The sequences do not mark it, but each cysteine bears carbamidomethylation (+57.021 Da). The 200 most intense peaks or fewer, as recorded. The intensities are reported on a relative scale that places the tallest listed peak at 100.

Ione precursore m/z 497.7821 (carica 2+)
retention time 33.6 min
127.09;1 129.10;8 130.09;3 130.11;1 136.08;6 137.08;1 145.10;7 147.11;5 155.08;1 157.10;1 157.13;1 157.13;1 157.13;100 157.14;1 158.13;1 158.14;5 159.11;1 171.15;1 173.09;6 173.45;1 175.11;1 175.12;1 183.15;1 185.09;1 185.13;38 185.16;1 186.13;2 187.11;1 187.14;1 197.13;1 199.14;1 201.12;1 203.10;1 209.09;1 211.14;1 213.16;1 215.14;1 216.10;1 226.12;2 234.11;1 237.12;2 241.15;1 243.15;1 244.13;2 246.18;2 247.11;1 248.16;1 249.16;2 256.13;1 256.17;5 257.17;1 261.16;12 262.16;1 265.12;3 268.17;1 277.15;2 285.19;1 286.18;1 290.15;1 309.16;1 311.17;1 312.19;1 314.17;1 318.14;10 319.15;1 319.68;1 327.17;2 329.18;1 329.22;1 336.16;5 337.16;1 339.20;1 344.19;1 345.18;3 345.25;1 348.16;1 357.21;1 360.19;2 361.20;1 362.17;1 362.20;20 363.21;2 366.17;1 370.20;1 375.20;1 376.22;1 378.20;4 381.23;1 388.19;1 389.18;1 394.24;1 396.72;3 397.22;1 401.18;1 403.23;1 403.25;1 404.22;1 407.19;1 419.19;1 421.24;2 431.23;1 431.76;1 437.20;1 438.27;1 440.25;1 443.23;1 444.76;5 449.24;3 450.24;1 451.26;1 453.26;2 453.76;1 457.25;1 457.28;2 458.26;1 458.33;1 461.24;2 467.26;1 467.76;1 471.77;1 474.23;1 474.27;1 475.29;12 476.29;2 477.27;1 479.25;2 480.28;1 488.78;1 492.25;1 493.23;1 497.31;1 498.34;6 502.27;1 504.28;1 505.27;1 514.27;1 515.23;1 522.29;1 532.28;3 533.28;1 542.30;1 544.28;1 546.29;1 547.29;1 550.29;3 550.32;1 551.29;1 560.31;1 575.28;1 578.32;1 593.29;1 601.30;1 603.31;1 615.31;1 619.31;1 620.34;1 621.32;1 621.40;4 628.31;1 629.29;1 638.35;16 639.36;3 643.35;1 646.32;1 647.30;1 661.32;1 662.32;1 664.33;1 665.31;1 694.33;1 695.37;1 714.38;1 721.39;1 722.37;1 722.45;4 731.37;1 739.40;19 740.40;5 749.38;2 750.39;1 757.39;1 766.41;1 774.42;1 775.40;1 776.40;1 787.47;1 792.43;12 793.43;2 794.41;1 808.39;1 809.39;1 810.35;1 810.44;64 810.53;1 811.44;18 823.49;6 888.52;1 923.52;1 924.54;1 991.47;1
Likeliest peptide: AIATYLTNK
Match confidence: firm
Mods: none
Explained intensity: 78%
Bond coverage: 8 of 8
From protein: Glycine--tRNA ligase beta subunit (glyS, A0AA86AMJ0)
Protein positions: 363-371
Organism: Sulfurospirillum multivorans
Fragment matches:
129.10: y1-H2O
130.09: y1-NH3
130.11: y1-H2O isotope
136.08: immonium Y
137.08: immonium Y isotope
147.11: y1
157.13: a2
158.14: a2 isotope
185.13: b2
186.13: b2 isotope
187.14: LT-CO internal
197.13: LT-H2O internal
215.14: LT internal
216.10: TN internal
237.12: TY-CO internal
243.15: y2-H2O
244.13: y2-NH3
247.11: TY-H2O internal
249.16: YL-CO internal
256.17: b3
257.17: b3 isotope
261.16: y2
262.16: y2 isotope
265.12: TY internal
268.17: IAT-H2O internal
277.15: YL internal
286.18: IAT internal
311.17: LTN-H2O internal
318.14: ATY-H2O internal
319.15: ATY-H2O internal isotope
319.68: y5 2+
329.18: LTN internal
329.22: a4
336.16: ATY internal
337.16: ATY internal isotope
339.20: b4-H2O
344.19: y3-H2O
345.18: y3-NH3
357.21: b4
360.19: TYL-H2O internal
361.20: TYL-H2O internal isotope
362.20: y3
363.21: y3 isotope
370.20: y6 2+
378.20: TYL internal
396.72: y7-H2O 2+
397.22: y7-H2O 2+ isotope
449.24: IATY internal
450.24: IATY internal isotope
453.26: y8-H2O 2+
453.76: y8-H2O 2+ isotope
457.28: y4-H2O
458.26: y4-NH3
475.29: y4
476.29: y4 isotope
479.25: TYLT internal
488.78: p-H2O 2+
492.25: YLTN internal
502.27: b5-H2O
620.34: y5-H2O
621.32: y5-NH3
638.35: y5
639.36: y5 isotope
721.39: y6-H2O
722.37: y6-NH3
739.40: y6
740.40: y6 isotope
792.43: y7-H2O
793.43: y7-H2O isotope
810.44: y7
811.44: y7 isotope
923.52: y8
Likely interfering peptide: ATTTYLVVK, 2+, precursor 498.29. Ions: b2 173.09, y2 246.18, y3 345.25, y4 458.33, y5 621.40, y6 722.45, y7 823.49, y8 924.54

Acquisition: The study's record names Sulfurospirillum multivorans and Sulfurospirillum cavolei NBRC 109482. Digestion protease: trypsin. Instrument used: Orbitrap Fusion. Fragmentation used: HCD.